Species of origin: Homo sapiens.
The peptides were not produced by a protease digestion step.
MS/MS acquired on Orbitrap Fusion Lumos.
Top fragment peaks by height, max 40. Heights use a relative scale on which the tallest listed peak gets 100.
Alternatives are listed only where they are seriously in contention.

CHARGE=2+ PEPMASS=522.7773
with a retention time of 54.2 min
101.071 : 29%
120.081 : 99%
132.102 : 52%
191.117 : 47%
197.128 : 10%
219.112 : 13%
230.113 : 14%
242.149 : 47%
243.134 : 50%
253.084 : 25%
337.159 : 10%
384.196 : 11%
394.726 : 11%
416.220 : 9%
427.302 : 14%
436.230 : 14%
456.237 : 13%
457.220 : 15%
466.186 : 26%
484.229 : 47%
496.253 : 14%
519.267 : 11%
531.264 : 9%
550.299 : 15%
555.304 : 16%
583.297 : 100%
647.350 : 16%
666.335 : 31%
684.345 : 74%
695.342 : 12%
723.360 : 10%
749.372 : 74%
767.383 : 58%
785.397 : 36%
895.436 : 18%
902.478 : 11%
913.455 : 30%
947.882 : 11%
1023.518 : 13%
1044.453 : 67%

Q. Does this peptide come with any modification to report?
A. Modifications to report: none.

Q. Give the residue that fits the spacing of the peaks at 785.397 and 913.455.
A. Spacing 128.058 -> glutamine (Q), residue mass 128.059.

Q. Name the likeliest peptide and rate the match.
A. FAQHVTTQL 99%

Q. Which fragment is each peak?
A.
| m/z | ion |
|---|---|
| 101.071 | imm Q |
| 120.081 | imm F |
| 132.102 | y1 |
| 191.117 | a2 |
| 219.112 | b2 |
| 230.113 | internal TQ |
| 242.149 | y2-H2O |
| 243.134 | y2-NH3 |
| 337.159 | internal AQH |
| 384.196 | b7-H2O^2 |
| 436.230 | internal AQHV |
| 456.237 | a4 |
| 484.229 | b4 |
| 555.304 | a5 |
| 583.297 | b5 |
| 666.335 | b6-H2O |
| 684.345 | b6 |
| 767.383 | b7-H2O |
| 785.397 | b7 |
| 895.436 | b8-H2O |
| 913.455 | b8 |

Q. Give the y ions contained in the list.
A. y1.

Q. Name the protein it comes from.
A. Inactive rhomboid protein 2 (RHBDF2, Q6PJF5), residues 430 to 438.

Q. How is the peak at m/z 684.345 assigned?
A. The ion b6 accounts for m/z 684.345: the first 6 residues (FAQHVT), charge 1+.